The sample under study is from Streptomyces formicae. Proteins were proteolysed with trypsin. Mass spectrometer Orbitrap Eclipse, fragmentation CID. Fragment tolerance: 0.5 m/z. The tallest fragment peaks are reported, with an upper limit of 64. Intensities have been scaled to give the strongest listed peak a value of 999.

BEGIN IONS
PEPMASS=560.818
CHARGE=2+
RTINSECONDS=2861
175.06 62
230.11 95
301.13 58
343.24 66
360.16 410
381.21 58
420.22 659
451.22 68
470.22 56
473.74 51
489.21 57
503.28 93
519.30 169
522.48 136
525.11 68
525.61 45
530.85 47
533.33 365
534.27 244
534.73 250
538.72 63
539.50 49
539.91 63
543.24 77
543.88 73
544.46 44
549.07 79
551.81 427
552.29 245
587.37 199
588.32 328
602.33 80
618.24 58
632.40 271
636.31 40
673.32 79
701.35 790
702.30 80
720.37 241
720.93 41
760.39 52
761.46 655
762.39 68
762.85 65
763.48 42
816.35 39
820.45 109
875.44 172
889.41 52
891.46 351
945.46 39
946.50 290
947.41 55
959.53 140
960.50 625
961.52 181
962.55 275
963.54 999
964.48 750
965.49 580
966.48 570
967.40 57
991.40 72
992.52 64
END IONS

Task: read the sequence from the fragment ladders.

Precursor m/z 560.818, charge 2+, neutral mass 1119.621 Da.

y series, C-terminal residue first, counted from water plus a proton (19.018):
y1 175.06: +156.04 = R
y3 360.16: +185.10 = a gap that may be A + N, or G + Q (this step gives no order)
y4 489.21: +129.05 = E
y5 602.33: +113.12 = L/I
y6 701.35: +99.02 = V
MH+ - last y ion: 419.28 = D with the terminal +304.21

Start at 1.007 (a proton) and follow the b series from the N-terminus:
b1 420.22: +419.21 = D with the terminal +304.21
b2 519.30: +99.08 = V
b3 632.40: +113.10 = L/I
b4 761.46: +129.06 = E
b5 875.44: +113.98 = N
b6 946.50: +71.06 = A
Last b ion to whole peptide (MH+, less water): 156.12 = R

(tmtpro)-DVLENAR matches; calculated mass 1119.621 Da. The steps do not tell L from I, so the letters chosen there are not shown by the ladders.

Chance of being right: 99%
Peak labels:
- 175.06: y1
- 360.16: y3
- 489.21: y4
- 602.33: y5
- 701.35: y6
- 420.22: b1
- 519.30: b2
- 632.40: b3
- 761.46: b4
- 875.44: b5
- 946.50: b6
- 343.24: y3-NH3
- 551.81: precursor-H2O++
- 702.30: y6 isotope
- 762.39: b4 isotope
- 947.41: b6 isotope